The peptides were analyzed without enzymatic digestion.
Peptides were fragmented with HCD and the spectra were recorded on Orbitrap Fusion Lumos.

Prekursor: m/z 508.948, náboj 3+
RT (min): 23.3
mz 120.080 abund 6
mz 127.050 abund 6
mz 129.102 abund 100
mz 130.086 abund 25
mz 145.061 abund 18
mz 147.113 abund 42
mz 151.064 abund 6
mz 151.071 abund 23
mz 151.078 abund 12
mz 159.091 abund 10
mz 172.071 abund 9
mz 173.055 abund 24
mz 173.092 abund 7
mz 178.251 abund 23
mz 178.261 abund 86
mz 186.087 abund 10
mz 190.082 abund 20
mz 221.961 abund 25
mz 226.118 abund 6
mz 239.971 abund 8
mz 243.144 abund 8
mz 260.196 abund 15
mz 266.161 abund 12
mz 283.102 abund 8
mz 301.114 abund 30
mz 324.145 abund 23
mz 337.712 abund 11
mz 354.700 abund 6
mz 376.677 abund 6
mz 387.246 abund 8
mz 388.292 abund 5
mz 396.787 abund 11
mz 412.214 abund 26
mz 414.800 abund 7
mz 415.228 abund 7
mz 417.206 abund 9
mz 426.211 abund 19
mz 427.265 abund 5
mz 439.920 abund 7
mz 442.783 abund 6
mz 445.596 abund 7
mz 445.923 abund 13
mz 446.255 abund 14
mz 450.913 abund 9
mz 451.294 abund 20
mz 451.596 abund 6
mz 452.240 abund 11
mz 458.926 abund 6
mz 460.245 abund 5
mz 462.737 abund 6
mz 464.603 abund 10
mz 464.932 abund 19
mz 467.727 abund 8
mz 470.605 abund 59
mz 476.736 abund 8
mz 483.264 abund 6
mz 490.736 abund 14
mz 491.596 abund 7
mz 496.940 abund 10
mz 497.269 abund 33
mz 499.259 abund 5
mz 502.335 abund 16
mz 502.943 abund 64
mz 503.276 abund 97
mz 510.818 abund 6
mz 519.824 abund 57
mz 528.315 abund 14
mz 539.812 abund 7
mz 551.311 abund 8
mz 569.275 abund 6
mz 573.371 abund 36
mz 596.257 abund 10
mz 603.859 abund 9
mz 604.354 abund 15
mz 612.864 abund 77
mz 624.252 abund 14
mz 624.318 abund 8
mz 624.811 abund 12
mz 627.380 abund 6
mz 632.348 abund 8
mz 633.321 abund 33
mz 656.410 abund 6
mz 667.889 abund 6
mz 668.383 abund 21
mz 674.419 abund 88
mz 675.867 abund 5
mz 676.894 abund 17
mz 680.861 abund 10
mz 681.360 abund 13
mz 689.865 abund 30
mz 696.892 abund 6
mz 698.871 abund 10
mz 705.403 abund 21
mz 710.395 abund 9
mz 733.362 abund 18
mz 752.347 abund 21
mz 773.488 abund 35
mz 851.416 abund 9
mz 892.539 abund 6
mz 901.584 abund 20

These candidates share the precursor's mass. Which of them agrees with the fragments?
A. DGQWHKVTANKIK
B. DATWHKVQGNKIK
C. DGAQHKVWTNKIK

Option A, DGQWHKVTANKIK.

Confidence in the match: very strong, 99%
Peak annotations: 129.10 y1-H2O; 130.09 y1-NH3; 145.06 a2; 147.11 y1; 159.09 imm(W); 173.06 b2; 173.09 int TA; 186.09 int GQ; 243.14 int NK; 260.20 y2; 266.16 int HK; 283.10 b3-H2O; 301.11 b3; 324.15 int WH; 337.71 y6^2; 376.68 b6^2; 387.25 y7^2; 388.29 y3; 415.23 int TANK; 417.21 b7-H2O^2; 426.21 b7^2; 427.27 int ANKI; 442.78 y8-NH3^2; 451.29 y8^2; 451.60 y11^3; 452.24 int WHK; 467.73 b8-H2O^2; 470.61 y12^3; 476.74 b8^2; 502.34 y4; 502.94 parent-H2O^3; 503.28 parent-NH3^3; 510.82 y9-H2O^2; 519.82 y9^2; 551.31 int WHKV; 569.28 b10^2; 573.37 y5; 596.26 a5; 603.86 y10-H2O^2; 604.35 y10-NH3^2; 612.86 y10^2; 624.25 b5; 624.32 b11-H2O^2; 624.81 b11-NH3^2; 633.32 b11^2; 656.41 y6-H2O; 667.89 y11-H2O^2; 668.38 y11-NH3^2; 674.42 y6; 676.89 y11^2; 680.86 b12-H2O^2; 681.36 b12-H2O^2 M+1; 689.87 b12^2; 696.89 y12-NH3^2; 705.40 y12^2; 752.35 b6; 773.49 y7; 851.42 b7; 901.58 y8